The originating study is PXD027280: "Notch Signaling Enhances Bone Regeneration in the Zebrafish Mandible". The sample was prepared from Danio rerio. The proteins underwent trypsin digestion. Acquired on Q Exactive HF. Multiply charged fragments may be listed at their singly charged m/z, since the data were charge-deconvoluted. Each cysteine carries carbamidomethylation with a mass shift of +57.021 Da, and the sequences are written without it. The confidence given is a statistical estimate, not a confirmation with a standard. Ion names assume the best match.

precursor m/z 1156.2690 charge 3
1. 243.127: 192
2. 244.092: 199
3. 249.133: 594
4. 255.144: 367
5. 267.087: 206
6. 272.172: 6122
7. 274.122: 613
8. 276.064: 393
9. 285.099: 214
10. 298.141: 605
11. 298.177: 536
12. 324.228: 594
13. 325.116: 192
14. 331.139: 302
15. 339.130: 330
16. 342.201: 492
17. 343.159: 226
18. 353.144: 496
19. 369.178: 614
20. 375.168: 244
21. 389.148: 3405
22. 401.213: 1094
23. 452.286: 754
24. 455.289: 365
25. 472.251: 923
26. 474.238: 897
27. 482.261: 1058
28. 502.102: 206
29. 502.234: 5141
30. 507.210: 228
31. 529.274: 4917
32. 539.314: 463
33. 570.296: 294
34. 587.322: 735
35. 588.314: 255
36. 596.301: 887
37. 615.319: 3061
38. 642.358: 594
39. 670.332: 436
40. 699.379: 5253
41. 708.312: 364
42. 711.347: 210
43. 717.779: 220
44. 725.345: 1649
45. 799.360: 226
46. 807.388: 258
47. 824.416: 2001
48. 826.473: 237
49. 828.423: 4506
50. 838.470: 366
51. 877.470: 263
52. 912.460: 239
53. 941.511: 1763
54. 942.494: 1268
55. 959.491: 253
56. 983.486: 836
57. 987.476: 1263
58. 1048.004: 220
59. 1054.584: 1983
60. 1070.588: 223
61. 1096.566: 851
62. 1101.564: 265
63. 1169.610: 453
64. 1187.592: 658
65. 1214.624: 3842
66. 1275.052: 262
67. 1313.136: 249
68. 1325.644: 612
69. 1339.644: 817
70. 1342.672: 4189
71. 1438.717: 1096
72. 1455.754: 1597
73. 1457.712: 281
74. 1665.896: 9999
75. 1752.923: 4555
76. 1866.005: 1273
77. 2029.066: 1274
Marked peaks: y2 at 272.172, y3 at 401.213, y4 at 472.251, y5 at 529.274, y6 at 642.358, y7 at 699.379, y8 at 828.423, y9 at 941.511, y10 at 1054.584, y11 at 1214.624, y12 at 1342.672, y13 at 1455.754, y15 at 1665.896, y16 at 1752.923, y17 at 1866.005, y18 at 2029.066, b2 at 274.122, b3 at 389.148, b4 at 502.234, b5 at 615.319, b8 at 912.460, b9 at 983.486, b10 at 1096.566, b12 at 1339.644, b13 at 1438.717, y2-NH3 at 255.144, y12-NH3 at 1325.644, a4 at 474.238, a5 at 587.322, internal NE at 244.092, internal CD at 276.064, internal PEA at 298.141, internal LSP at 298.177, internal LLP at 324.228, internal DLL at 342.201, internal NEV at 343.159, internal PEAA at 369.178, internal PLLQ at 452.286, internal PEAAI at 482.261, internal PEAAIN at 596.301
Best candidate: ICDLLPEAAINEVYLSPLLQCLIEGLGAEPR
Confidence in the match: secure, 99%
Calculated monoisotopic mass: 3465.7888 Da
Precursor mass error: -1.0 ppm
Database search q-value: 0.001
Source protein: Importin subunit beta-1 (kpnb1, A0A0R4IMZ8)
Location: 435-465
Protein's organism: Danio rerio
Neutral mass: 3465.785 Da
Order not shown by the fragments: I1-C2, P6-A8, N11-E12, P17-L18, P30-R31